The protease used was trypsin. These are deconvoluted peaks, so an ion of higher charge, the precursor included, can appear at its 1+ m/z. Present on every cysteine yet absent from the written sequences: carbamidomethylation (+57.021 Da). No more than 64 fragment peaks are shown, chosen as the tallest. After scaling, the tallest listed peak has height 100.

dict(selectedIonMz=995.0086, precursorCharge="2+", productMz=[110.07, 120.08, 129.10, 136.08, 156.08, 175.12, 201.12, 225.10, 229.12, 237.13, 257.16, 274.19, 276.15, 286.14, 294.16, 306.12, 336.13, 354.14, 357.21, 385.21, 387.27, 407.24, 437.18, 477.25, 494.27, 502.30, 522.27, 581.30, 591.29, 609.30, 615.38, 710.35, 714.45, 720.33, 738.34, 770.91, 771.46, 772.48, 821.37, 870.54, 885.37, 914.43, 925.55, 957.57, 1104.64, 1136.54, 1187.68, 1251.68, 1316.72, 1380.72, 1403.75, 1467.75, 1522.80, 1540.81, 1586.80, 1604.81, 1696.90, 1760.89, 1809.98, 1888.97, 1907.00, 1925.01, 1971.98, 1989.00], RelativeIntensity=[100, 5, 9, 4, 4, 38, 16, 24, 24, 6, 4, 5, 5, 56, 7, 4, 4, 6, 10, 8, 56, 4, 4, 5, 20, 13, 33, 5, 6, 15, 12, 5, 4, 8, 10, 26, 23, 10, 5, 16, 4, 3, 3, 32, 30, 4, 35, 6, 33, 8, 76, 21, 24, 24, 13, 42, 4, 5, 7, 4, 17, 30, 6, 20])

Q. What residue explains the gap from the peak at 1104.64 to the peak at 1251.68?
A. Gap: 147.04 | Match: methionine (M) with oxidation | Residue mass: 147.04

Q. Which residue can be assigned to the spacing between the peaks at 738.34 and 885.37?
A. The spacing of 147.03 matches methionine (M) with oxidation, whose residue mass is 147.04.

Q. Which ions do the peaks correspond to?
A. 175.12 y1 +R, 274.19 y2 +V, 387.27 y3 +L, 502.30 y4 +D, 615.38 y5 +I, 714.45 y6 +V, 870.54 y8 +VG, 957.57 y9 +S, 1104.64 y10 +F, 1251.68 y11 +M[+15.9949], 1380.72 y12 +E, 1467.75 y13 +S, 1604.81 y14 +H, 1760.89 y16 +GV, 229.12 b2 +DL, 286.14 b3 +G, 385.21 b4 +V, 522.27 b5 +H, 609.30 b6 +S, 738.34 b7 +E, 885.37 b8 +M[+15.9949], 257.16 y2-NH3, 1187.68 y11-CH4SO, 1316.72 y12-CH4SO, 1403.75 y13-CH4SO, 1540.81 y14-CH4SO, 1586.80 y14-H2O, 1696.90 y16-CH4SO, 1809.98 y17-CH4SO, 591.29 b6-H2O, 720.33 b7-H2O, 821.37 b8-CH4SO, 201.12 a2, 357.21 a4, 494.27 a5, 581.30 a6, 710.35 a7, 1989.00 parent, 225.10 int HS, 237.13 int VH, 294.16 int GVH, 336.13 int HSE-H2O, 354.14 int HSE, 407.24 int LGVH, 110.07 imm H, 120.08 imm F

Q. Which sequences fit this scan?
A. DLGVHSEM[+15.9949]FSVGVIDLVR (confidence 99%)

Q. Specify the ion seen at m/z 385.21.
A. The m/z 385.21 peak is b4, meaning the first 4 residues (DLGV), charge 1+.

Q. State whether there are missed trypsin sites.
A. Zero.

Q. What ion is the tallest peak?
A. The peak at m/z 110.07 is imm H: the immonium ion of histidine.

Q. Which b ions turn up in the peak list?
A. b2, b3, b4, b5, b6, b7 and b8.